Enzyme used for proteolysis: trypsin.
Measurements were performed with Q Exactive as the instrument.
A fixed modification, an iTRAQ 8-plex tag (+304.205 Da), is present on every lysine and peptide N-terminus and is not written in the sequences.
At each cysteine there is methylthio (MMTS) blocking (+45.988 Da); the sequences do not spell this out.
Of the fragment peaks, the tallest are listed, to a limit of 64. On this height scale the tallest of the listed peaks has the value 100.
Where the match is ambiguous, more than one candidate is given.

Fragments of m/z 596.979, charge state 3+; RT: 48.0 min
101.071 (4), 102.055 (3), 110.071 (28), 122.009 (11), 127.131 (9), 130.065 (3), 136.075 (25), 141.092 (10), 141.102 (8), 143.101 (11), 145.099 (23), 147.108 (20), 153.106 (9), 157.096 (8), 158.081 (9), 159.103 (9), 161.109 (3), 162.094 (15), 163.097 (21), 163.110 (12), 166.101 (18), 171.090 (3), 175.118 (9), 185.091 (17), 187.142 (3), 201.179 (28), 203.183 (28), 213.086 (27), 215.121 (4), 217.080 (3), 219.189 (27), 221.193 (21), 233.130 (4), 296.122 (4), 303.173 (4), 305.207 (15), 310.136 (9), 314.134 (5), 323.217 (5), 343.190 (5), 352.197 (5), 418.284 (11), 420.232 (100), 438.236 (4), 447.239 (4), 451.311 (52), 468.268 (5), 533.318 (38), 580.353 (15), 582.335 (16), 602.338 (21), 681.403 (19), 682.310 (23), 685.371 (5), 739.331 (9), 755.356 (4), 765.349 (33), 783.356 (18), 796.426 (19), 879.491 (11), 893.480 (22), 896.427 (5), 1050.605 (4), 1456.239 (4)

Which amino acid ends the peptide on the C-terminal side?
Lysine, symbol K.

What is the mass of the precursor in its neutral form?
Multiplying (m/z − 1.00728) by 3 gives a neutral mass of 1787.915 Da.

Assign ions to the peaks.
451.311 → y_1 +K
580.353 → y_2 +E
681.403 → y_3 +T
796.426 → y_4 +D
893.480 → y_5 +P
447.239 → y_5++
420.232 → b_1 +D
533.318 → b_2 +I
682.310 → b_3 +C
783.356 → b_4 +T
896.427 → b_5 +L
438.236 → y_5-H2O++
765.349 → b_4-H2O
102.055 → Imm-E
305.207 → intact tag

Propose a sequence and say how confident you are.
DICTLPDTEK (confidence 0.99)

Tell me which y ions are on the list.
y1, y2, y3, y4 and y5.

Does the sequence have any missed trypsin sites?
Missed cleavages: none.

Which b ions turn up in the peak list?
b1, b2, b3, b4 and b5.

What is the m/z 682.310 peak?
m/z 682.310 corresponds to b_3, i.e. the first 3 residues (DIC), charge 1+.